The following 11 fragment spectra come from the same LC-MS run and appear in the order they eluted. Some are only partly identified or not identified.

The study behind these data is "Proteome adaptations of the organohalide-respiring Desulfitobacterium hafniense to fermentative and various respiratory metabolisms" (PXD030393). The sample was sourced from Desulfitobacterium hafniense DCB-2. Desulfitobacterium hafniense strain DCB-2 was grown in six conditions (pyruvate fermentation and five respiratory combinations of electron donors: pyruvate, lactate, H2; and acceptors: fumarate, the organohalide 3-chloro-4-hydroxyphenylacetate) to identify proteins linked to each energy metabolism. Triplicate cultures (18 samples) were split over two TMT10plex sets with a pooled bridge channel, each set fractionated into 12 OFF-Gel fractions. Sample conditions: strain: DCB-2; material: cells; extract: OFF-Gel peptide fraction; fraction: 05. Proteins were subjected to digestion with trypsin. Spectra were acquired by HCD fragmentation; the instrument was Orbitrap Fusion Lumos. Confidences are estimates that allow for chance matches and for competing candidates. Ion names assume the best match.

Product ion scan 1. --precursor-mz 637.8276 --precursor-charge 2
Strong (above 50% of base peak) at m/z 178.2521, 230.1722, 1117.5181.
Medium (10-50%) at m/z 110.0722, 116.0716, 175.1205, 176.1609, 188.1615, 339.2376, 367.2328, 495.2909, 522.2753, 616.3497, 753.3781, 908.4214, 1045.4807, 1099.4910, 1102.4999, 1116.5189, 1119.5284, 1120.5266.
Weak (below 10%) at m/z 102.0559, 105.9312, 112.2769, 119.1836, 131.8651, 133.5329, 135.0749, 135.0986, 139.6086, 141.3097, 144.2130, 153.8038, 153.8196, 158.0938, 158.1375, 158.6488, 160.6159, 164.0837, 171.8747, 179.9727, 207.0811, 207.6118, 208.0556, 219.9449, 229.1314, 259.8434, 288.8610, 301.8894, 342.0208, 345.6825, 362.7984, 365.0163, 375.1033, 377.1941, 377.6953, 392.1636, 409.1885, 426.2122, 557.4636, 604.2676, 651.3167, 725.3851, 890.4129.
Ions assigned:
- 102.0559: imm E
- 110.0722: imm H
- 158.0938: y1-NH3
- 175.1205: y1
- 229.1314: y2-NH3
- 230.1722: whole tag
- 339.2376: a1
- 367.2328: b1
- 377.1941: b4++
- 392.1636: y3-NH3
- 409.1885: y3
- 495.2909: b2
- 522.2753: y4
- 651.3167: y5
- 725.3851: a4
- 753.3781: b4
- 890.4129: y7-H2O
- 908.4214: y7
Peptide call: [TMT6plex]-HQEEIM[Dioxidation]AR, probability 90%
Bond coverage: 6 of 7

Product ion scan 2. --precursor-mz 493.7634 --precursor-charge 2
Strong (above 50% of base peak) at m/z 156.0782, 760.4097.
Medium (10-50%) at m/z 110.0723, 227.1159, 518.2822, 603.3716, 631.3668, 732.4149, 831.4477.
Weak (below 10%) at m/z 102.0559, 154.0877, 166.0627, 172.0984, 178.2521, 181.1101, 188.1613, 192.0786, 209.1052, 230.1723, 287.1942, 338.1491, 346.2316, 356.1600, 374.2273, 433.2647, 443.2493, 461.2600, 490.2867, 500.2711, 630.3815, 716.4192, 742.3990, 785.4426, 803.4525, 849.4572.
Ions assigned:
- 102.0559: imm E
- 110.0723: imm H
- 156.0782: y1
- 209.1052: y2-H2O
- 227.1159: y2
- 230.1723: whole tag
- 287.1942: b1
- 338.1491: y3-H2O
- 346.2316: a2
- 356.1600: y3
- 374.2273: b2
- 433.2647: a3
- 443.2493: b3-H2O
- 461.2600: b3
- 490.2867: a4
- 500.2711: b4-H2O
- 518.2822: b4
- 603.3716: a5
- 631.3668: b5
- 732.4149: a6
- 742.3990: b6-H2O
- 760.4097: b6
- 803.4525: a7
- 831.4477: b7
Peptide call: [TMT6plex]-GSSGLEAH, probability 99%
Bond coverage: 7 of 7

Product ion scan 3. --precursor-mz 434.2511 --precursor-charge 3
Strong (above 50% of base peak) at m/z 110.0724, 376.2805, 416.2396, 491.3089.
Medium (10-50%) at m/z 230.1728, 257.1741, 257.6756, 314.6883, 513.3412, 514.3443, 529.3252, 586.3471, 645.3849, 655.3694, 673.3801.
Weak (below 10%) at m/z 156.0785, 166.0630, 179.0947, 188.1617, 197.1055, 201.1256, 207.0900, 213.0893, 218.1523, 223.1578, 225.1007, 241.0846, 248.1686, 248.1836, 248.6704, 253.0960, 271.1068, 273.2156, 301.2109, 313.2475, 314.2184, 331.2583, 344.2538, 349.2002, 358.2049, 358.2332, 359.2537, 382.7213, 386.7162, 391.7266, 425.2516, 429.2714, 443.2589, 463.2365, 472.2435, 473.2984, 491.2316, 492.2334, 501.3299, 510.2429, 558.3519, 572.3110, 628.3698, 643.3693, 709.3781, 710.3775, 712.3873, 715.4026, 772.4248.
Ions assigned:
- 110.0724: imm H
- 197.1055: int. SH-CO
- 207.0900: int. SH-H2O
- 225.1007: int. SH
- 230.1728: whole tag
- 253.0960: int. HD
- 273.2156: a1
- 301.2109: b1
- 314.6883: y3++
- 349.2002: y4-H2O++
- 358.2049: y4++
- 359.2537: y1-NH3
- 376.2805: y1
- 386.7162: y5++
- 416.2396: b2
- 443.2589: y6++
- 463.2365: b7++
- 473.2984: y2-H2O
- 491.3089: y2
- 501.3299: a3
- 529.3252: b3
- 558.3519: a4
- 586.3471: b4
- 628.3698: y3
- 645.3849: a5
- 655.3694: b5-H2O
- 673.3801: b5
- 715.4026: y4
- 772.4248: y5
Peptide call: [TMT6plex]-ADLGSHDK[TMT6plex], probability 99%
Bond coverage: 7 of 7

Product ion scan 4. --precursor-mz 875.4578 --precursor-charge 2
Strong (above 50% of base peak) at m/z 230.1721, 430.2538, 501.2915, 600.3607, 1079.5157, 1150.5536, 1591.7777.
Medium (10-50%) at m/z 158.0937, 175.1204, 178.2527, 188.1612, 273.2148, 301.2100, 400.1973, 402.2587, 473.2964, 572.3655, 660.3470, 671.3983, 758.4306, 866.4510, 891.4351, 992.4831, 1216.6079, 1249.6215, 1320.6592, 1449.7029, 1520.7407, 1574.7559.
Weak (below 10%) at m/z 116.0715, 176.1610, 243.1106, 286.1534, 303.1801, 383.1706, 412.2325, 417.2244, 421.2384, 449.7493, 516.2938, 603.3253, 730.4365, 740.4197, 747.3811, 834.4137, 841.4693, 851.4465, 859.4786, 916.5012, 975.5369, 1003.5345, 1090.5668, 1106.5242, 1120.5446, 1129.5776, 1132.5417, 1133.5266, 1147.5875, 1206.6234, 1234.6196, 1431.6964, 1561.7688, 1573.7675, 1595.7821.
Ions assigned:
- 158.0937: y1-NH3
- 175.1204: y1
- 230.1721: whole tag
- 243.1106: int. NGA
- 273.2148: a1
- 286.1534: y3-NH3
- 301.2100: b1
- 303.1801: y3
- 400.1973: y4-NH3
- 402.2587: a2
- 417.2244: y4
- 430.2538: b2
- 473.2964: a3
- 501.2915: b3
- 516.2938: y5
- 572.3655: a4
- 600.3607: b4
- 603.3253: y6
- 660.3470: y7
- 671.3983: b5
- 730.4365: a6
- 740.4197: b6-H2O
- 747.3811: y8
- 758.4306: b6
- 834.4137: y9
- 841.4693: b7-H2O
- 859.4786: b7
- 866.4510: p-H2O++
- 891.4351: y10
- 916.5012: b8
- 975.5369: a9
- 992.4831: y11
- 1003.5345: b9
- 1079.5157: y12
- 1090.5668: b10
- 1129.5776: b11-H2O
- 1132.5417: y13-H2O
- 1133.5266: y13-NH3
- 1147.5875: b11
- 1150.5536: y13
- 1206.6234: a12
- 1216.6079: b12-H2O
- 1234.6196: b12
- 1249.6215: y14
- 1320.6592: y15
- 1431.6964: y16-H2O
- 1449.7029: y16
Peptide call: [TMT6plex]-AEAVASTGSSGSVNGAR, probability 99%
Bond coverage: 15 of 16

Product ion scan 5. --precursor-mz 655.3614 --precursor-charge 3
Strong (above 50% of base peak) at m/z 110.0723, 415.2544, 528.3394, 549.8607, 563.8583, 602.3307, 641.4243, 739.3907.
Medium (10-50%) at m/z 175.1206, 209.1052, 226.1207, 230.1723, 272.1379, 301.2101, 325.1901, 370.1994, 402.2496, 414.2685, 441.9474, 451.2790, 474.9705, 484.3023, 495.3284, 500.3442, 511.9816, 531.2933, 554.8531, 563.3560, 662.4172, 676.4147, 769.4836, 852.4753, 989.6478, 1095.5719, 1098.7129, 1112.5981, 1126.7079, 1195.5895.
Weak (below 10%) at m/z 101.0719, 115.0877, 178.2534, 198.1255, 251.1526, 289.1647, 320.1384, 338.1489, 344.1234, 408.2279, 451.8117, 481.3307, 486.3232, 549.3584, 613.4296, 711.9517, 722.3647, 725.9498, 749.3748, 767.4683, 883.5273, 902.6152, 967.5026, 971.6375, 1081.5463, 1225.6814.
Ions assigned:
- 101.0719: imm Q
- 110.0723: imm H
- 175.1206: y1
- 209.1052: int. HA
- 230.1723: whole tag
- 251.1526: int. IH
- 272.1379: y2-NH3
- 289.1647: y2
- 301.2101: b1
- 320.1384: int. HAE-H2O
- 338.1489: int. HAE
- 344.1234: int. NND
- 370.1994: y6++
- 402.2496: y3
- 415.2544: b2
- 500.3442: a3
- 528.3394: b3
- 531.2933: y4
- 602.3307: y5
- 613.4296: a4
- 641.4243: b4
- 722.3647: y6-NH3
- 739.3907: y6
- 769.4836: b5
- 852.4753: y7
- 883.5273: b6
- 967.5026: y8
- 1081.5463: y9
- 1095.5719: b8-NH3
- 1112.5981: b8
- 1195.5895: y10
- 1225.6814: b9
Peptide call: [TMT6plex]-ANLLQNNDIHAEINR, probability 99%
Bond coverage: 14 of 14

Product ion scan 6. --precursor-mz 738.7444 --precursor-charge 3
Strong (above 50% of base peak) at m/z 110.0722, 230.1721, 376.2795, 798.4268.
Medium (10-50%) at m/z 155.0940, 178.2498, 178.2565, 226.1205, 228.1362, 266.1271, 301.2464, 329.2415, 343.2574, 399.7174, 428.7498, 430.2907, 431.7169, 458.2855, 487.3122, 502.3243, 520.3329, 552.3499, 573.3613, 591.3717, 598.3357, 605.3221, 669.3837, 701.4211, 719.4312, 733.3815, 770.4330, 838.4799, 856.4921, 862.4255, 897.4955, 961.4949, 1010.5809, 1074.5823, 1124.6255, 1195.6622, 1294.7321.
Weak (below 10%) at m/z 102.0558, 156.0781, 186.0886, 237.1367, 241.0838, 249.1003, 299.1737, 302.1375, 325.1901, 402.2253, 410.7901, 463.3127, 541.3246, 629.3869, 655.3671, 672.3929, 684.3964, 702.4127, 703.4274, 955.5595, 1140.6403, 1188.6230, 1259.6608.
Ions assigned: no assignments
Peptide call: no confident match

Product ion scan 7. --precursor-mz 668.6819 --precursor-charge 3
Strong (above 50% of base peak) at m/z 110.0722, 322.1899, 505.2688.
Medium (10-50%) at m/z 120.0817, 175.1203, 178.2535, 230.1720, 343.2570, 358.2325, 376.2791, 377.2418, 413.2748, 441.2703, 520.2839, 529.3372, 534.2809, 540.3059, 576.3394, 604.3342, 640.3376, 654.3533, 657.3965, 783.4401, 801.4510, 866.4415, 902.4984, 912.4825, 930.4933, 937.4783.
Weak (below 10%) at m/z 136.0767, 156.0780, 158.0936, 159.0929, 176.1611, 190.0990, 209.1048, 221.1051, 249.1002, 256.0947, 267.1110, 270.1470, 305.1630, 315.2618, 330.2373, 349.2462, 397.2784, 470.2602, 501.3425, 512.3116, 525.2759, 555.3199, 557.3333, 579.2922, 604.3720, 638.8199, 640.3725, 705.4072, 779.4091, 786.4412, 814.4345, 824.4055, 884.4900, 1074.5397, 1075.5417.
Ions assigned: no assignments
Peptide call: unidentified

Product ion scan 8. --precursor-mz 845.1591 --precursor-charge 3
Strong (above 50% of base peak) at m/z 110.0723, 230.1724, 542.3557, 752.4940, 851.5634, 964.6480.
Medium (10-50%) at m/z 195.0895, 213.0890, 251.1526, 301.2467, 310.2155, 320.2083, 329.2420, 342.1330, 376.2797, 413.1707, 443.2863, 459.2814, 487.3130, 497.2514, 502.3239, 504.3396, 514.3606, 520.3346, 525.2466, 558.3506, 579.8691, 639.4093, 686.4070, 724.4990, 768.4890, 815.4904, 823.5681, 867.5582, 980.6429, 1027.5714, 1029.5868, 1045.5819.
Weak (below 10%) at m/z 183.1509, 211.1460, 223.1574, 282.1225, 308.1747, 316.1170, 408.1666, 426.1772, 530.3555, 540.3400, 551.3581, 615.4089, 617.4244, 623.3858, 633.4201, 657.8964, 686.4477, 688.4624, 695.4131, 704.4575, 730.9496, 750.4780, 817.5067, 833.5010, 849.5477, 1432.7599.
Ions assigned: no assignments
Peptide call: no confident match

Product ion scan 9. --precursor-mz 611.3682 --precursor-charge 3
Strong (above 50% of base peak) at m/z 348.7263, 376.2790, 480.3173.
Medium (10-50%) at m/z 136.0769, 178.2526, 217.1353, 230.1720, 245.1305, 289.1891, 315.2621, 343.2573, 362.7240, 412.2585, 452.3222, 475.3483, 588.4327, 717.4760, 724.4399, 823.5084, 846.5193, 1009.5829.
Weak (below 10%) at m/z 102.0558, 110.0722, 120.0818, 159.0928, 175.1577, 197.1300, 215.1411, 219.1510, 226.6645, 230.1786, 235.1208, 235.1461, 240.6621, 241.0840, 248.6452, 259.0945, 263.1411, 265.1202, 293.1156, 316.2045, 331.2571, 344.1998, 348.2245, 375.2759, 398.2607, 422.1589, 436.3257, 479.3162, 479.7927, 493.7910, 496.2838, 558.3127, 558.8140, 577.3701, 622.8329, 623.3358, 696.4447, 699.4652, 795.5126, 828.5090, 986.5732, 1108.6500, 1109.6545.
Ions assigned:
- 102.0558: imm E
- 110.0722: imm H
- 120.0818: imm F
- 136.0769: imm Y
- 217.1353: int. PF-CO
- 230.1720: whole tag
- 235.1208: int. HP
- 235.1461: int. VY-CO
- 240.6621: b2++
- 241.0840: int. EE-H2O
- 245.1305: int. PF
- 259.0945: int. EE
- 263.1411: int. VY
- 265.1202: int. YE-CO
- 289.1891: b3++
- 293.1156: int. YE
- 315.2621: a1
- 343.2573: b1
- 344.1998: int. PFV
- 362.7240: b4++
- 376.2790: y1
- 412.2585: b5++
- 422.1589: int. YEE
- 452.3222: a2
- 475.3483: y2
- 480.3173: b2
- 493.7910: b6++
- 558.3127: b7++
- 558.8140: b7++ isotope
- 577.3701: b3
- 588.4327: y3
- 622.8329: b8++
- 623.3358: b8++ isotope
- 696.4447: a4
- 699.4652: y4-H2O
- 717.4760: y4
- 724.4399: b4
- 795.5126: a5
- 823.5084: b5
- 828.5090: y5-H2O
- 846.5193: y5
- 986.5732: b6
- 1009.5829: y6
- 1108.6500: y7
- 1109.6545: y7 isotope
Peptide call: [TMT6plex]-IHPFVYEELVK[TMT6plex], probability 99%
Bond coverage: 10 of 10

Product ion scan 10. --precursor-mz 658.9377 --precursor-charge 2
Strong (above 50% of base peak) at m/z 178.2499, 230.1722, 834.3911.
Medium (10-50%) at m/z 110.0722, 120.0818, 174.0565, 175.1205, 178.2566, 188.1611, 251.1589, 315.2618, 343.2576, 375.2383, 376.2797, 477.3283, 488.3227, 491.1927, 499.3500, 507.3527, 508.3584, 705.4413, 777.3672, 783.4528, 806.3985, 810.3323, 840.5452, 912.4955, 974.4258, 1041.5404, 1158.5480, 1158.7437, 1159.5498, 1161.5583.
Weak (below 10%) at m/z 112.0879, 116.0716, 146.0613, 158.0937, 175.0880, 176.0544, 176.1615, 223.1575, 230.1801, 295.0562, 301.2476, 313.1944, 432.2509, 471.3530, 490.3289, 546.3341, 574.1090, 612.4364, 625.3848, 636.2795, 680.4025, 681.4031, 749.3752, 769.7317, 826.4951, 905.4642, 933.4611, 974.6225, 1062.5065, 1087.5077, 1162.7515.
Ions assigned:
- 230.1722: whole tag
- 315.2618: a1
- 343.2576: b1
- 376.2797: y1
- 471.3530: a3
- 477.3283: y2
- 499.3500: b3
- 612.4364: b4
- 705.4413: y4
- 840.5452: b6
- 974.6225: y7
Peptide call: [TMT6plex]-LGVLLDTK[TMT6plex], probability 45%

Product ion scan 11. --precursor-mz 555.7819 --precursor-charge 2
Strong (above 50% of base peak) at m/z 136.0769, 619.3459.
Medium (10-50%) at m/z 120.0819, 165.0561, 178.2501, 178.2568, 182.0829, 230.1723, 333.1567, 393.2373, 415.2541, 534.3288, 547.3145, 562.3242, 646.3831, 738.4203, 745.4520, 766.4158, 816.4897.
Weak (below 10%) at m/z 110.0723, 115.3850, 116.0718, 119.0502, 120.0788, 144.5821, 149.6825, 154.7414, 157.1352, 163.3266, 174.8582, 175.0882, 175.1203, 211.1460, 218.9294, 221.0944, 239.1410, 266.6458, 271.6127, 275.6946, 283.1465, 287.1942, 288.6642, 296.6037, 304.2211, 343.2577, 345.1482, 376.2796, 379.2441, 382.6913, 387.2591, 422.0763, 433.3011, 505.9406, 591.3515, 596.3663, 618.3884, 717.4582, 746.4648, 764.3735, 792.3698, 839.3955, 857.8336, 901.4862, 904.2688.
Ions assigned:
- 120.0819: imm F
- 136.0769: imm Y
- 182.0829: y1
- 230.1723: whole tag
- 287.1942: b1
- 333.1567: int. QFG
- 345.1482: y2
- 387.2591: a2
- 415.2541: b2
- 534.3288: a3
- 562.3242: b3
- 591.3515: a4
- 619.3459: b4
- 738.4203: a5
- 766.4158: b5
Peptide call: [TMT6plex]-GQFGFYY, probability 98%
Bond coverage: 6 of 6